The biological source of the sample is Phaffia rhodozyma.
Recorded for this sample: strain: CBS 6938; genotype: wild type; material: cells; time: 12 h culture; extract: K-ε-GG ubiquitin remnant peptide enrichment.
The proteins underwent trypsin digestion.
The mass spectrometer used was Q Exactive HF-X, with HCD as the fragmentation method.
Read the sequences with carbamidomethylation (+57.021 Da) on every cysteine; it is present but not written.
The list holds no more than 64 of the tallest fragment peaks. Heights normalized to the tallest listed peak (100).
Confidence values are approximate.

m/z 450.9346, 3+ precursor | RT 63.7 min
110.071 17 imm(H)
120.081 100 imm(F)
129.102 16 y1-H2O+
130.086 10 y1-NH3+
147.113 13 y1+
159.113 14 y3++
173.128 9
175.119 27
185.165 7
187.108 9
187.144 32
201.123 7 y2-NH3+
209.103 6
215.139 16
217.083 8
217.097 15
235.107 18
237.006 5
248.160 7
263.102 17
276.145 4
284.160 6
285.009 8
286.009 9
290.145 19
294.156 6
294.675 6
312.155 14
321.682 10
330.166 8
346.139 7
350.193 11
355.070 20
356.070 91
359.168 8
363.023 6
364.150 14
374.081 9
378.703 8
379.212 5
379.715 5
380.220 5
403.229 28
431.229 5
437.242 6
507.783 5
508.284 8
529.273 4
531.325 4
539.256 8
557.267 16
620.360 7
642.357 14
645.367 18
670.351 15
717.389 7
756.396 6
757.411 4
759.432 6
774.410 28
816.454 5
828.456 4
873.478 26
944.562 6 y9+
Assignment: LGVHPVANFVVAK (probable)
Chemical formula: C64H103N17O15; Theoretical neutral mass: 1349.7820 Da; Error: +0.0 ppm; Backbone bonds with an ion: 3 of 12; Protein match: Nucleolar protein 9 (A0A0F7SMQ6); Location: 447-459; Protein's organism: Phaffia rhodozyma; Stretches of unproven order: L1-H4, P5-V10, V11-A12